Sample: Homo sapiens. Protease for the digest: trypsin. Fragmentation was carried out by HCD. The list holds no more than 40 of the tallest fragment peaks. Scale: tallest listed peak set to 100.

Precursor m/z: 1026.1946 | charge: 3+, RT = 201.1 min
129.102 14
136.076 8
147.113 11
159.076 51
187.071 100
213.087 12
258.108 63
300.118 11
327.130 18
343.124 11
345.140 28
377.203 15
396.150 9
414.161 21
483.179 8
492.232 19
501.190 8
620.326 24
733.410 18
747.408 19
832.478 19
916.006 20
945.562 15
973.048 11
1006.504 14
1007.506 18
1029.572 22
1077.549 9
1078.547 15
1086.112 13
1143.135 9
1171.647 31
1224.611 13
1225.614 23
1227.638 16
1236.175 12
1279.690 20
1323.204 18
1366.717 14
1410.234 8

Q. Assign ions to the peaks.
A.
187.071,b2
258.108,b3
159.076,a2
1171.647,y21 2+
345.140,b4
620.326,y5
1029.572,y18 2+
414.161,b5-H2O
916.006,y16 2+
1279.690,y23 2+
492.232,y4
832.478,y7
327.130,b4-H2O
733.410,y6
1323.204,y24 2+
945.562,y8
377.203,y3
129.102,y1-H2O
1366.717,y25 2+
1086.112,y19 2+
1236.175,y22 2+
147.113,y1
1143.135,y20 2+
1410.234,y26 2+
501.190,b6-H2O

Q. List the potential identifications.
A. DAASSSSEGNLNLGSLEEKEIIVIKDTEK (near certain)
Probable co-eluting peptide: YSTTSDAVFAGAMPTMASIK (2+), giving y7 747.408, y10 1006.504, y11 1077.549, y12 1224.611